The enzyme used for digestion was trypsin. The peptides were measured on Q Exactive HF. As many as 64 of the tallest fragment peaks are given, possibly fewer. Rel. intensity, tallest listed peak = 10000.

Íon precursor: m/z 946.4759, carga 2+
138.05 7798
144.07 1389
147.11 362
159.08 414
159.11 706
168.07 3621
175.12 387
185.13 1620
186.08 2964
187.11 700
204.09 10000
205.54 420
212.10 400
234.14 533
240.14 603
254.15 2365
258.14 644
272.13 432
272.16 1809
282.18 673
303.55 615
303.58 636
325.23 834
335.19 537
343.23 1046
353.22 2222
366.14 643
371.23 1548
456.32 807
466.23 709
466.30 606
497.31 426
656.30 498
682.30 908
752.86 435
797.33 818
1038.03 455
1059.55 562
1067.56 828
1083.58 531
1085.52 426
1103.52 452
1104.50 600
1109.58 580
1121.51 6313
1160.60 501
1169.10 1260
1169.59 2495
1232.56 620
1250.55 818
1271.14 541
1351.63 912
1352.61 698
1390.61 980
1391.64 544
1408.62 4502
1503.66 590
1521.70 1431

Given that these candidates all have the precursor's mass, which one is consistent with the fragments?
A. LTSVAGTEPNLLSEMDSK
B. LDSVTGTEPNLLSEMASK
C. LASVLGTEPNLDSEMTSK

C, sequence LASVLGTEPNLDSEMTSK.

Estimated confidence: 0.90
What each peak is: y10 1121.51, y13 1408.62, b3-18 254.15, b4-18 353.22, b3 272.16, b2 185.13, b4 371.23, y14 1521.70, a4 343.23, y13-18 1390.61, y6 682.30, y11 1250.55, y7 797.33, y4 466.23, ASV internal 258.14, y11-18 1232.56, b5-18 466.30, ASV-18 internal 240.14, y10-17 1104.50, y3 335.19, y2 234.14, y1 147.11